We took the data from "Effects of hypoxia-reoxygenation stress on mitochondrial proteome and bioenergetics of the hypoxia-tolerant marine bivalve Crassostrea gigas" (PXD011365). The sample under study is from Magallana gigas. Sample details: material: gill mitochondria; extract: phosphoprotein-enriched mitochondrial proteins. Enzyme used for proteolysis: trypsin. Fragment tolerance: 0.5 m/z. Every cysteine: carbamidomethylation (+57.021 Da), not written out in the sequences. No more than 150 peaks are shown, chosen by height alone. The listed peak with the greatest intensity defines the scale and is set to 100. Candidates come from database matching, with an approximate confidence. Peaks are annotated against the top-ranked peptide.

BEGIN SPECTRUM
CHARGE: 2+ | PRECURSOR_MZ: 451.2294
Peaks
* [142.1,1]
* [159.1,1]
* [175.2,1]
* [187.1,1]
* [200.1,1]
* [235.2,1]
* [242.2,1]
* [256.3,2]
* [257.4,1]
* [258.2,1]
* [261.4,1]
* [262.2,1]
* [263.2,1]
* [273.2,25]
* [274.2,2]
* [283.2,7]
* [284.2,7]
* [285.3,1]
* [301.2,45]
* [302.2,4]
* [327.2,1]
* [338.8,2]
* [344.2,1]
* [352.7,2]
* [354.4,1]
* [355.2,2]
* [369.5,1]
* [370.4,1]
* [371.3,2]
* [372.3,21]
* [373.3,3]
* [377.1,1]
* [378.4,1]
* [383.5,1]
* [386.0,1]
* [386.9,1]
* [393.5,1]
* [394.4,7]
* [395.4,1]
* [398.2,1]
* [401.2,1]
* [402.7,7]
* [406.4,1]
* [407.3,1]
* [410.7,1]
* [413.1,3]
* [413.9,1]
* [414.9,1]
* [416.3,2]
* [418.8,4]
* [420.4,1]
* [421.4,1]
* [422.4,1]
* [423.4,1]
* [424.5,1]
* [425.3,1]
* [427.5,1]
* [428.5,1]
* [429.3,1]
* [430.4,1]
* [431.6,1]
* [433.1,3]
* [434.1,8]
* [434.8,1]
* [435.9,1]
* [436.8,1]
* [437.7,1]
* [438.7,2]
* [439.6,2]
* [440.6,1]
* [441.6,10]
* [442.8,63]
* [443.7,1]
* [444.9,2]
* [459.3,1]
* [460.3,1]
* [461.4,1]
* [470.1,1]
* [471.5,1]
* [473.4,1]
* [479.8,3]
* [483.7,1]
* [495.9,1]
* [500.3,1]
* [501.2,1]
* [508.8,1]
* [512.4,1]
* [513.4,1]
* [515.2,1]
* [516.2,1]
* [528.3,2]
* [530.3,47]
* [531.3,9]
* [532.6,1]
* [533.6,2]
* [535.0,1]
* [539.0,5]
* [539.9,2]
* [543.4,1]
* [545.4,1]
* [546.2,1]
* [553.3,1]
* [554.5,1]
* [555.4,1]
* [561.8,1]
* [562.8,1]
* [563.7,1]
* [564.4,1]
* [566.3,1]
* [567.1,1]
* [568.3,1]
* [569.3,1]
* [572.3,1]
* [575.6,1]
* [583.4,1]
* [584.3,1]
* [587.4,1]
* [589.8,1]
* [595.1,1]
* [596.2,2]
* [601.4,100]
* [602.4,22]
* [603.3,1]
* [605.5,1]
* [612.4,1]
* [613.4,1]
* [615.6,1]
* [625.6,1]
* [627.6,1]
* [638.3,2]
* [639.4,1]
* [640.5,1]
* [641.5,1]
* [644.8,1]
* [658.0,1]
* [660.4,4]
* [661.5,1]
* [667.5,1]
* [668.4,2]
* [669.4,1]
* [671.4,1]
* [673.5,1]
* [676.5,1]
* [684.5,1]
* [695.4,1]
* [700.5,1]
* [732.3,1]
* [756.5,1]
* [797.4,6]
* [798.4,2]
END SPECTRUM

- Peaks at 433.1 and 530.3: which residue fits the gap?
  Taking the difference yields 97.2, in agreement with proline (P), residue mass 97.1.

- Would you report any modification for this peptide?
  No, none to report.

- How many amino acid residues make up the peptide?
  Number of residues: 8.

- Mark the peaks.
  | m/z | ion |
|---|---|
| 601.4 | y6 |
| 530.3 | y5 |
| 301.2 | b2 |
| 273.2 | a2 |
| 602.4 | y6 13C |
| 372.3 | b3 |
| 531.3 | y5 13C |
| 283.2 | b2-H2O |
| 394.4 | y7++ |
| 373.3 | b3 13C |
| 433.1 | y4 |
| 355.2 | b3-NH3 |
| 416.3 | y4-NH3 |

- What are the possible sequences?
  NWAPTANK
Probability correct: 0.98

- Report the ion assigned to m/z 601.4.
  The annotation at m/z 601.4 is y6, which stands for the last 6 residues (APTANK), charge 1+.